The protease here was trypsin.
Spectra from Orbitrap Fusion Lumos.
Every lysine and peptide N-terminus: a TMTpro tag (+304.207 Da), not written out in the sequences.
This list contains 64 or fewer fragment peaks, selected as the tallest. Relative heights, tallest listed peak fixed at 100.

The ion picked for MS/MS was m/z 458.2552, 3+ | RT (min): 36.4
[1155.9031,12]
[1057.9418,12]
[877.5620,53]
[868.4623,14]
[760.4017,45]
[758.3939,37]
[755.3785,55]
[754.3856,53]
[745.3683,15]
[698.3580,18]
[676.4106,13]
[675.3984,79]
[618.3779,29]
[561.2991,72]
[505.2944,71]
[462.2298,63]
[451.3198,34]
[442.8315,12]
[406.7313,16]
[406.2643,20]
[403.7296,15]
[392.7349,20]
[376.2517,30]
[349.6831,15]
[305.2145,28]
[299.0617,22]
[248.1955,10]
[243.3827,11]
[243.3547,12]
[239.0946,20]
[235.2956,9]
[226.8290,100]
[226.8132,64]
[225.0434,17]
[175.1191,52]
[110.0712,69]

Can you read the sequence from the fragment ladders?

The neutral mass is 1371.744 Da for the 3+ precursor at m/z 458.2552.

y ions in order from the C-terminus, measured from water plus a proton (19.018):
y1 175.1191: +156.1013 = R
y(n) 462.2298: +287.1107 = a mass that would fit T + W
y(n) 561.2991: +99.0693 = V
y(n) 698.3580: +137.0589 = H
y(n) 755.3785: +57.0205 = G
y(n) 868.4623: +113.0838 = L/I
From: last y ion; to: whole peptide (MH+); difference: 504.29 = a mass that would fit A + E, or C + P, after taking off the terminal +304.21

Starting from a proton (1.007), the b series reads from the N-terminus:
b1 376.2517: +375.2444 = A with the terminal +304.21
b2 505.2944: +129.0427 = E
b3 618.3779: +113.0835 = L/I
b4 675.3984: +57.0205 = G

The steps fix AELGHV<gap 287.1107>R, where a mass stands for residues that they leave open. L stands for leucine or isoleucine, which have the same mass.

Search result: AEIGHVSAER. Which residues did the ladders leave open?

SAE accounts for the 287.1107 gap (calc. 287.112).
Its calculated mass is 1371.743 Da, and the precursor gives 1371.744.

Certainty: 0.99
Fragment ions: 110.07 imm H, 175.12 y1, 305.21 whole tag, 349.68 y6^2, 376.25 b1, 406.73 b5^2, 462.23 y4, 505.29 b2, 561.30 y5, 618.38 b3, 675.40 b4, 698.36 y6, 755.38 y7, 868.46 y8